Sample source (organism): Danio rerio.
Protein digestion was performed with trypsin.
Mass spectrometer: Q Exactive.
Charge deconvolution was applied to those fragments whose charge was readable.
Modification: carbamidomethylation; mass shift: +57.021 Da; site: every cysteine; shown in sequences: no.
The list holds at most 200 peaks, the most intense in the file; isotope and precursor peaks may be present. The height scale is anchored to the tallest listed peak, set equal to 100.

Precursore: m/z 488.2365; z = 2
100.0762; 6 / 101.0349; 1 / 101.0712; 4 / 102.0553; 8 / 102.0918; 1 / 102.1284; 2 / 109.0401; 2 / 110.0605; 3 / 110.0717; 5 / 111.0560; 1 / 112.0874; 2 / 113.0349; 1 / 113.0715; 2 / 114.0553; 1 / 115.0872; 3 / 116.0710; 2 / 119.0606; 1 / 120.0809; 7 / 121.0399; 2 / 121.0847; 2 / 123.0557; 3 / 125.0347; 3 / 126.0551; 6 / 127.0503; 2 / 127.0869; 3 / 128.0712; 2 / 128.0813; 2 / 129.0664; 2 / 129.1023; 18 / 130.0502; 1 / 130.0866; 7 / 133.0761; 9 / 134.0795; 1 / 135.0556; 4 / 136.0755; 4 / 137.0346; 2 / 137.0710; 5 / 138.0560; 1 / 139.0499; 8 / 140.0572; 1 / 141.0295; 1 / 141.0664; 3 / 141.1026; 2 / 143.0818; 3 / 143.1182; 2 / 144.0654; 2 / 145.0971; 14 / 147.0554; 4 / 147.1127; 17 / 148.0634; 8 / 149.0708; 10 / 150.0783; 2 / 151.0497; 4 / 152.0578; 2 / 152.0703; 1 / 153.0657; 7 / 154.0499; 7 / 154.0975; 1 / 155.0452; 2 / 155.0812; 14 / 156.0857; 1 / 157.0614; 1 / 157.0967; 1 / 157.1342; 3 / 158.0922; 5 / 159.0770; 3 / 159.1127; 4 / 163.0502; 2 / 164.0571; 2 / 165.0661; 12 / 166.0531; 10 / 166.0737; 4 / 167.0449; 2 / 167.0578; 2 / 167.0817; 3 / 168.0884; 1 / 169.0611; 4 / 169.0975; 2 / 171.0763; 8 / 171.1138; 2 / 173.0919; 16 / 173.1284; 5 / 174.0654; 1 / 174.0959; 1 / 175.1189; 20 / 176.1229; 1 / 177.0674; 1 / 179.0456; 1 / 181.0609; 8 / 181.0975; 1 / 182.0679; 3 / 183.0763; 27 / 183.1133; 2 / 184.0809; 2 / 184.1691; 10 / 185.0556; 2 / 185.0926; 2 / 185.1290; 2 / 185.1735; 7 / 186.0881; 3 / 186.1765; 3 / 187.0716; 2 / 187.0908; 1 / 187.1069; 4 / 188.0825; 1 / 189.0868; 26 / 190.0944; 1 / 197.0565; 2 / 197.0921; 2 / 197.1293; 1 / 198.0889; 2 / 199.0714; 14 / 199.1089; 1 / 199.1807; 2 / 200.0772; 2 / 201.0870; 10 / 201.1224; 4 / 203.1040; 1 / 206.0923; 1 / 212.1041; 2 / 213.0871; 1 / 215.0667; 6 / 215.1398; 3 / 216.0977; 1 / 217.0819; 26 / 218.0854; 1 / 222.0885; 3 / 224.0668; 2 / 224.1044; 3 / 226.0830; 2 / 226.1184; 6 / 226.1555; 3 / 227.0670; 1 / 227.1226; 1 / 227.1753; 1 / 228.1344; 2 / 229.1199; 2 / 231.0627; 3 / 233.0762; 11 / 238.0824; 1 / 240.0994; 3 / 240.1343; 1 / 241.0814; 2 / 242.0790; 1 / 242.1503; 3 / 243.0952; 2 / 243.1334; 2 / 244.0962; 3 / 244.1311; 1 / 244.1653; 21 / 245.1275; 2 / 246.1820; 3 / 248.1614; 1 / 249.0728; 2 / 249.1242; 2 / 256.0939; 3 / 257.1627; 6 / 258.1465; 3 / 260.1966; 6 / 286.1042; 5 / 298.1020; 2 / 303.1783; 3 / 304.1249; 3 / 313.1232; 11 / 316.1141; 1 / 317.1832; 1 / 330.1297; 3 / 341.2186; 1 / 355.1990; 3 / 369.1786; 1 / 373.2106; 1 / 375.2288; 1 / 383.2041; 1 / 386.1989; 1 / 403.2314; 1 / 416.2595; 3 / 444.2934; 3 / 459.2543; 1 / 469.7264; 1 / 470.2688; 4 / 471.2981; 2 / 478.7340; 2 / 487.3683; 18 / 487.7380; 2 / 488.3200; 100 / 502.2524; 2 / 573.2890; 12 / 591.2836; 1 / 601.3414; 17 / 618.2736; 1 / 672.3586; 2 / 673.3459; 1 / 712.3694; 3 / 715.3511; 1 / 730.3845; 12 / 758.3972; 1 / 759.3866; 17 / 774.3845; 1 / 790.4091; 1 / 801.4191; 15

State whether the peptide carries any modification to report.
No modifications to list.

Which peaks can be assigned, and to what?
147.1127 (y1 +K); 244.1653 (y2 +P); 373.2106 (y3 +E); 502.2524 (y4 +E); 573.2890 (y5 +A); 672.3586 (y6 +V); 759.3866 (y7 +S); 217.0819 (b2 +SE); 129.1023 (y1-H2O); 130.0866 (y1-NH3); 226.1555 (y2-H2O); 355.1990 (y3-H2O); 199.0714 (b2-H2O); 286.1042 (b3-H2O); 189.0868 (a2); 240.1343 (internal SVA-H2O); 258.1465 (internal SVA); 330.1297 (internal AEE); 102.0553 (imm. E); 200.0772 (b2-H2O M+1); 218.0854 (b2 M+1)

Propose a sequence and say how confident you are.
SESVAEEPK
Match probability: 99%

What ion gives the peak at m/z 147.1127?
The ion y1 accounts for m/z 147.1127: the last residue (K), charge 1+.

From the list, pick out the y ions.
y1, y2, y3, y4, y5, y6 and y7.

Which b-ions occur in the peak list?
b2.

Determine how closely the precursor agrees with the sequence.
That is an error of +2.9 ppm, since the calculated m/z is 488.2351.